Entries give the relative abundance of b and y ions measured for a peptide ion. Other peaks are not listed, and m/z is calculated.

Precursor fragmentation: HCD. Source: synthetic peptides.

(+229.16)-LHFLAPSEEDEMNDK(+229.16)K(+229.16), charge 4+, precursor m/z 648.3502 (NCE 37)
240.660 <20>(b2(2+)) 314.194 <45>(b3(2+))
343.254 <20>(b1) 367.270 <35>(y2(2+))
370.736 <16>(b4(2+)) 376.276 <10>(y1)
406.255 <8>(b5(2+)) 424.784 <5>(y3(2+))
480.313 <100>(b2) 481.805 <10>(y4(2+))
547.326 <14>(y5(2+)) 593.966 <4>(y11(3+))
611.847 <20>(y6(2+)) 627.382 <48>(b3)
669.360 <16>(y7(2+)) 733.534 <7>(y2)
733.882 <14>(y8(2+)) 740.466 <26>(b4)
798.403 <12>(y9(2+)) 811.503 <19>(b5)
841.919 <26>(y10(2+)) 848.561 <1>(y3)
890.445 <23>(y11(2+)) 925.964 <4>(y12(2+))
962.604 <3>(y4) 1093.644 <2>(y5)

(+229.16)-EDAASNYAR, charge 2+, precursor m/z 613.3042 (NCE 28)
175.119 <62>(y1) 246.156 <5>(y2)
359.213 <27>(b1) 409.219 <7>(y3)
474.240 <100>(b2) 523.262 <4>(y4)
545.277 <11>(b3) 610.294 <7>(y5)
616.314 <23>(b4) 681.331 <8>(y6)
703.346 <12>(b5) 752.369 <81>(y7)
817.389 <34>(b6) 867.396 <18>(y8)
980.452 <20>(b7) 1051.489 <32>(b8)

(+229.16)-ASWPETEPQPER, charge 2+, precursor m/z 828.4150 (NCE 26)
175.119 <32>(y1) 301.207 <38>(b1)
388.239 <39>(b2) 401.214 <12>(y3)
541.759 <3>(y9(2+)) 574.319 <72>(b3)
626.326 <100>(y5) 634.799 <1>(y10(2+))
671.371 <1>(b4) 755.368 <5>(y6)
800.414 <23>(b5) 856.416 <24>(y7)
901.462 <9>(b6) 1030.504 <72>(b7)
1082.511 <74>(y9) 1127.557 <1>(b8)
1255.616 <18>(b9) 1268.591 <15>(y10)
1355.623 <25>(y11) 1481.711 <12>(b11)

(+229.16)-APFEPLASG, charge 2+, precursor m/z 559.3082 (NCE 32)
163.071 <9>(y2) 234.108 <3>(y3)
301.207 <7>(b1) 398.260 <1>(b2)
444.245 <3>(y5) 545.328 <12>(b3)
674.371 <100>(b4) 771.424 <4>(b5)
884.508 <15>(b6) 955.545 <6>(b7)

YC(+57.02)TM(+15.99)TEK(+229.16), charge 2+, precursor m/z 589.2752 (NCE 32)
324.101 <59>(b2) 376.276 <50>(y1)
377.204 <9>(y4(2+)) 425.149 <15>(b3)
427.728 <22>(y5(2+)) 505.318 <47>(y2)
507.743 <25>(y6(2+)) 572.184 <4>(b4)
606.366 <100>(y3) 753.401 <36>(y4)
854.449 <82>(y5) 1014.480 <3>(y6)

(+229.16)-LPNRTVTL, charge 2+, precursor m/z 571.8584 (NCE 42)
132.102 <10>(y1) 233.150 <27>(y2)
343.254 <100>(b1) 355.729 <22>(b4(2+))
406.253 <12>(b5(2+)) 440.307 <4>(b2)
455.787 <6>(b6(2+)) 506.311 <10>(b7(2+))
554.350 <19>(b3) 589.367 <4>(y5)
703.410 <3>(y6) 800.462 <76>(y7)
811.499 <3>(b5) 910.567 <1>(b6)

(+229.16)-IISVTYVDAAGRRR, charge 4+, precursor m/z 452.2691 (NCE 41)
175.119 <56>(y1) 308.194 <2>(y5(2+))
331.220 <2>(y2) 343.254 <73>(b1)
343.712 <40>(y6(2+)) 401.226 <22>(y7(2+))
450.760 <27>(y8(2+)) 456.338 <64>(b2)
532.291 <21>(y9(2+)) 543.370 <100>(b3)
582.815 <12>(y10(2+)) 632.349 <1>(y11(2+))
642.439 <18>(b4) 743.486 <7>(b5)

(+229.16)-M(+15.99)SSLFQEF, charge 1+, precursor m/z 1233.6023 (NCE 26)
377.206 <24>(b1) 423.187 <3>(y3)
464.238 <15>(b2) 551.270 <26>(b3)
570.256 <3>(y4) 664.354 <65>(b4)
811.422 <81>(b5) 857.404 <3>(y7)
939.481 <76>(b6) 1068.523 <100>(b7)

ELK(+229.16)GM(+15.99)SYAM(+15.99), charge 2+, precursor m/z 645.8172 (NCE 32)
166.053 <100>(y1) 237.090 <80>(y2)
243.134 <3>(b2) 400.154 <12>(y3)
446.244 <5>(b6(2+)) 487.186 <5>(y4)
527.776 <4>(b7(2+)) 563.294 <3>(b8(2+))
600.392 <24>(b3) 657.413 <11>(b4)
804.449 <19>(b5) 891.481 <20>(b6)
1054.544 <20>(b7) 1125.581 <17>(b8)

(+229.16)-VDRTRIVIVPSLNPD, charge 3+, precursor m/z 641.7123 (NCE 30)
231.098 <94>(y2) 345.140 <5>(y3)
444.266 <3>(b2) 591.880 <4>(b8(2+))
733.456 <18>(b11(2+)) 789.998 <26>(b12(2+))
847.020 <100>(b13(2+))

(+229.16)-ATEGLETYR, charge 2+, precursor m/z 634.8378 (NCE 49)
175.119 <94>(y1) 301.207 <42>(b1)
338.182 <20>(y2) 402.255 <24>(b2)
439.230 <26>(y3) 531.298 <34>(b3)
568.273 <4>(y4) 588.319 <100>(b4)
681.357 <2>(y5) 701.403 <31>(b5)
738.378 <15>(y6) 830.446 <15>(b6)
867.421 <4>(y7) 931.493 <1>(b7)
968.468 <4>(y8)